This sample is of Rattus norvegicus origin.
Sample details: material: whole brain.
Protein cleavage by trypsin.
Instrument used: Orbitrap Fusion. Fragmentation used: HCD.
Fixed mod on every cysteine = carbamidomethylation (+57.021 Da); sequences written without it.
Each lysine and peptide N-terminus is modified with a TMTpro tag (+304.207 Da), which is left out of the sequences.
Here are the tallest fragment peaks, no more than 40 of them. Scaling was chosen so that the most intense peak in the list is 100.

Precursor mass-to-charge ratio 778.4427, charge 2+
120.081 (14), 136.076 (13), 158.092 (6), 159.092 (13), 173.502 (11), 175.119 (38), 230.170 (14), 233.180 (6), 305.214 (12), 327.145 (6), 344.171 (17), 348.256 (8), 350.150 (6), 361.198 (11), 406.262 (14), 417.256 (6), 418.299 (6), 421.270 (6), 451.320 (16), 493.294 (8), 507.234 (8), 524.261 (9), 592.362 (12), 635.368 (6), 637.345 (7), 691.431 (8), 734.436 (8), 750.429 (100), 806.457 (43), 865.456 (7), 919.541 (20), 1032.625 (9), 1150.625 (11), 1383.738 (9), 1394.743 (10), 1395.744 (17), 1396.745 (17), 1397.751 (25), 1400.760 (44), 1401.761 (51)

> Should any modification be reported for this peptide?
The answer is no.

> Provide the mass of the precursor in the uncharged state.
In daltons, 1554.871, from (m/z − 1.00728) × 2.

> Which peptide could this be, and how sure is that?
TSVVDLLYWR
Certainty: high

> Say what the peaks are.
175.119 y1; 361.198 y2; 524.261 y3; 637.345 y4; 750.429 y5; 865.456 y6; 1150.625 y9; 406.262 b1; 493.294 b2; 592.362 b3; 691.431 b4; 806.457 b5; 919.541 b6; 1032.625 b7; 158.092 y1-NH3; 344.171 y2-NH3; 507.234 y3-NH3; 350.150 int(YW); 136.076 immonium Y; 159.092 immonium W; 305.214 intact tag

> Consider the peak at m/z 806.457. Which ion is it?
m/z 806.457 is assigned as b5, that is, the first 5 residues (TSVVD), charge 1+.

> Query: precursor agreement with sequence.
Error -1.4 ppm vs. calculated m/z 778.4438.

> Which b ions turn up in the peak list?
b1, b2, b3, b4, b5, b6 and b7.

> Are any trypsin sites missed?
No, none.